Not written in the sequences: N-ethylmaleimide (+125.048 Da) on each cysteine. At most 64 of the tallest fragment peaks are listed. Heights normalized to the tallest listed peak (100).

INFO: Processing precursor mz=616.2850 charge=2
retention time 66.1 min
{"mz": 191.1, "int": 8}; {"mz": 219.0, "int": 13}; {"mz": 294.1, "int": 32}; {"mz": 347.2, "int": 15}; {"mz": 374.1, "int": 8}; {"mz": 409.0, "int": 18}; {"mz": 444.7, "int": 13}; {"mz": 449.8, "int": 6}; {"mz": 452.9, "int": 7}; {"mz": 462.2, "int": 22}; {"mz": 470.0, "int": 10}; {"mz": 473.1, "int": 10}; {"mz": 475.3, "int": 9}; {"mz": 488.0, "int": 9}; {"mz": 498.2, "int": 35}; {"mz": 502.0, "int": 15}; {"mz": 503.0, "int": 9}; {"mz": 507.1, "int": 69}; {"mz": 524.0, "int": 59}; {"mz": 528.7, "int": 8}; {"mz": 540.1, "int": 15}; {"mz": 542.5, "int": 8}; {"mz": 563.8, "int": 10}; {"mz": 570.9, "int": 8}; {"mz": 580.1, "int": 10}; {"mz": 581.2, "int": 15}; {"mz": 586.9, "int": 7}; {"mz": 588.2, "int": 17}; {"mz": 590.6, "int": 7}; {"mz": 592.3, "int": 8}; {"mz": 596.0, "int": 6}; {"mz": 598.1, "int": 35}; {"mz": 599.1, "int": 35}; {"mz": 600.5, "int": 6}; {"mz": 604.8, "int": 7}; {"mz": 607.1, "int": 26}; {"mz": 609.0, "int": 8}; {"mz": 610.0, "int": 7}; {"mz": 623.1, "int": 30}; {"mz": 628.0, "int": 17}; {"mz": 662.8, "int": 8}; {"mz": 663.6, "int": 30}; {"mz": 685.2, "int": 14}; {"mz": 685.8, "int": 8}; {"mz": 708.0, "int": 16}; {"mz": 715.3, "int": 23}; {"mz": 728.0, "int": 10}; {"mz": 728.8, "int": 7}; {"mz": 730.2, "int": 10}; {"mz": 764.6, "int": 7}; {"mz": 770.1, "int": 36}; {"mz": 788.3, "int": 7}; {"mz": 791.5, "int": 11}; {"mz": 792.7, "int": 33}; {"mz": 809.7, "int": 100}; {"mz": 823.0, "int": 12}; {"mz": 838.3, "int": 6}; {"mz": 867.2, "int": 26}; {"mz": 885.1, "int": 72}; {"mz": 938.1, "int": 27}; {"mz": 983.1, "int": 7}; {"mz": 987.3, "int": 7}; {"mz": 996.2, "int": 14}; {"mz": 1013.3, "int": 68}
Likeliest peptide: FAQDFVDDFK
Reliability: 0.99
Lower-ranked matches: -
Elemental formula: C58H78N12O18
Mass error: -0.2 ppm
Bond coverage: 7 of 9
Observed mass: 1230.555 Da
Peak annotations:
ion	m/z
a_2	191.1
b_2	219.0
y_2	294.1
b_3	347.2
y_3	409.0
b_4	462.2
y_8++	507.1
y_4	524.0
precursor-H2O++	607.1
b_5	609.0
y_5	623.1
b_6	708.0
y_6	770.1
b_7	823.0
y_7-H2O	867.2
y_7	885.1
b_8	938.1
y_8-NH3	996.2
y_8	1013.3

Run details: Proteins were subjected to digestion with trypsin. Instrument = Orbitrap Fusion Lumos; fragmentation = CID. The fragment scans are low resolution (about ±0.5 m/z).